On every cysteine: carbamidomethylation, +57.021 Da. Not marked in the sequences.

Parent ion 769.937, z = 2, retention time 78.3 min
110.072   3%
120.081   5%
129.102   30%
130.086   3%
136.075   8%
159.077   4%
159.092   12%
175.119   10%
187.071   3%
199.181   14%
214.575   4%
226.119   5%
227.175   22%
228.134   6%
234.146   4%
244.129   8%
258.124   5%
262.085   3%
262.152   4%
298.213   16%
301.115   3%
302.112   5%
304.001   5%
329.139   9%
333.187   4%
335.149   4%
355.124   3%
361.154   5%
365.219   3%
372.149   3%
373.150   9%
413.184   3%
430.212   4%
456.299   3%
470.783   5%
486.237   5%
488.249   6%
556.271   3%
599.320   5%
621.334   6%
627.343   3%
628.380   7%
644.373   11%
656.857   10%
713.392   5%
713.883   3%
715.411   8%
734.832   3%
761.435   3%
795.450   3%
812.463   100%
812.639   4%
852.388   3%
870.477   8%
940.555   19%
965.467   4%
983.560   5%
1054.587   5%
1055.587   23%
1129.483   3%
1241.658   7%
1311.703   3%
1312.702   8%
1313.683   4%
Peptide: ILAWDKPAPTITGR
Posterior probability: 99%
Mods: none; Elemental formula: C71H115N19O19; Theoretical neutral mass: 1537.8617 Da; Intensity explained: 63%; Backbone bonds with an ion: 10 of 13; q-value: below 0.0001; Source protein: DNA (cytosine-5-)-methyltransferase (HCBAA847_2076, A0AAI8MPA7); Order not fixed by the main ion series: P9-I11, T12-G13
Marked peaks:
110.072   3% (?)
120.081   5% (?)
129.102   30% (?)
130.086   3% (?)
136.075   8% (?)
159.077   4% (TG internal)
159.092   12% (immonium W)
175.119   10% (y1)
187.071   3% (?)
199.181   14% (a2)
214.575   4% (?)
226.119   5% (?)
227.175   22% (b2)
228.134   6% (?)
234.146   4% (?)
244.129   8% (DK internal)
258.124   5% (AW internal)
262.085   3% (?)
262.152   4% (?)
298.213   16% (b3)
301.115   3% (?)
302.112   5% (WD internal)
304.001   5% (?)
329.139   9% (?)
333.187   4% (y3)
335.149   4% (?)
355.124   3% (?)
361.154   5% (?)
365.219   3% (?)
372.149   3% (?)
373.150   9% (AWD internal)
413.184   3% (?)
430.212   4% (?)
456.299   3% (?)
470.783   5% (y9^2)
486.237   5% (LAWD internal)
488.249   6% (?)
556.271   3% (?)
599.320   5% (b5)
621.334   6% (y11^2)
627.343   3% (y6-NH3)
628.380   7% (?)
644.373   11% (y6)
656.857   10% (y12^2)
713.392   5% (y13^2)
713.883   3% (?)
715.411   8% (y7)
734.832   3% (?)
761.435   3% (?)
795.450   3% (?)
812.463   100% (y8)
812.639   4% (?)
852.388   3% (?)
870.477   8% (?)
940.555   19% (y9)
965.467   4% (?)
983.560   5% (?)
1054.587   5% (?)
1055.587   23% (y10)
1129.483   3% (?)
1241.658   7% (y11)
1311.703   3% (?)
1312.702   8% (y12)
1313.683   4% (?)

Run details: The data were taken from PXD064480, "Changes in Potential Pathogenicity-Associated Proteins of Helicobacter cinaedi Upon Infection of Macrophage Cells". The sample under study is from Helicobacter cinaedi CCUG 18818 = ATCC BAA-847. Experimental condition: strain: ATCC BAA-847. Proteins were cut into peptides with trypsin. Instrument used: Q Exactive HF.